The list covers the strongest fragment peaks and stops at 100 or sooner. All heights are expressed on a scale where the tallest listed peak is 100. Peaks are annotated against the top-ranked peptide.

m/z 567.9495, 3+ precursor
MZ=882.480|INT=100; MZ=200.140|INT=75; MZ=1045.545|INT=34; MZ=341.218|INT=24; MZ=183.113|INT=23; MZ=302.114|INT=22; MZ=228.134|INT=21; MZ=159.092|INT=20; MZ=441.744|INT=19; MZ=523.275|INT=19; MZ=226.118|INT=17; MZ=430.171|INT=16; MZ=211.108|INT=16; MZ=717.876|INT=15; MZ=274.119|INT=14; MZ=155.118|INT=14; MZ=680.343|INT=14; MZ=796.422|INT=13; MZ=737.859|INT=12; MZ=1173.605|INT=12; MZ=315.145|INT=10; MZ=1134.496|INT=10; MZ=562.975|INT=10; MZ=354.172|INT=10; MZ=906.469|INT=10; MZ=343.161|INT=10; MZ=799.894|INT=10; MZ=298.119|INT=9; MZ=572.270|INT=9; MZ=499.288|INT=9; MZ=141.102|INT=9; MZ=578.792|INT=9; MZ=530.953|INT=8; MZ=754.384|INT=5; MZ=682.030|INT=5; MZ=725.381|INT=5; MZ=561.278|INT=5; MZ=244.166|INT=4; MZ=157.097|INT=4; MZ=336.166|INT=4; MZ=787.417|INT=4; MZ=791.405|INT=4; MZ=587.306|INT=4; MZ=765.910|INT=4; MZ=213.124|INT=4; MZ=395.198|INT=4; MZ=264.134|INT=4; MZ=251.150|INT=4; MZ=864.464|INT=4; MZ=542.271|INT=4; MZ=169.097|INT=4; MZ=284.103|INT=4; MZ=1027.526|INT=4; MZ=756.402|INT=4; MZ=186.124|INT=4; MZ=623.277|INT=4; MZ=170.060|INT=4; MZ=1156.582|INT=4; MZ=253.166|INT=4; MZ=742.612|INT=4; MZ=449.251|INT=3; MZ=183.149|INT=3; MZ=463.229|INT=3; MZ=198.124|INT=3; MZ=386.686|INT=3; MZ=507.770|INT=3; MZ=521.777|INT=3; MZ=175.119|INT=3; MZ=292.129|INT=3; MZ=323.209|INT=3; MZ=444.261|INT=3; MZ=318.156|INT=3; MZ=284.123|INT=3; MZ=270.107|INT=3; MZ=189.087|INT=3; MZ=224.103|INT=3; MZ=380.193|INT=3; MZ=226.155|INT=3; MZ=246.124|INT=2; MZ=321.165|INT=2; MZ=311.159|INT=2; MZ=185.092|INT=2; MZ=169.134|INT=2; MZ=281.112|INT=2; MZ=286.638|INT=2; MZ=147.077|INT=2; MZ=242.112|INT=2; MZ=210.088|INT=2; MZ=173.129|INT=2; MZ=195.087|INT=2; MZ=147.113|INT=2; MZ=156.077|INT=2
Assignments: y_9 (882.48), a_2 (200.14), y_10 (1045.55), y_3 (341.22), int DW (302.11), b_2 (228.13), imm. W (159.09), y_9^2+ (441.74), y_10^2+ (523.28), int DWQ (430.17), b_2-17 (211.11), int DW-28 (274.12), y_12^2+ (680.34), y_13^2+ (737.86), y_11 (1173.61), int WQ (315.15), b_3 (343.16), y_11-17^2+ (578.79), y_2 (244.17), int SP-28 (157.10), y_11^2+ (587.31), int QY-28 (264.13), y_9-18 (864.46), int PGSRGS (542.27), y_10-18 (1027.53), y_11-17 (1156.58), int QY (292.13), y_3-18 (323.21), int PGS-18 (224.10), y_2-18 (226.16), int SP (185.09), int PGS (242.11), y_1 (147.11)
ID: NLDWQYPGSRGSPPK
Probability: 0.99
Not ruled out: none
Elemental formula: C76H112N22O23
Monoisotopic mass: 1700.8271 Da
Residues whose order the peaks leave open: N1-L2, P7-S12

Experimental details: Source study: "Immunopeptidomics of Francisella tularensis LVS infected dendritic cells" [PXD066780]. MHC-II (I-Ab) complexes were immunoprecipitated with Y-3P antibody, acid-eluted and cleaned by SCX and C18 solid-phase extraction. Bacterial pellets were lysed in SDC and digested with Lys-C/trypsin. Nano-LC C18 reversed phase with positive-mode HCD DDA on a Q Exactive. Was there a digestion step? No, the peptides were measured without protease treatment. Instrument of acquisition: Q Exactive.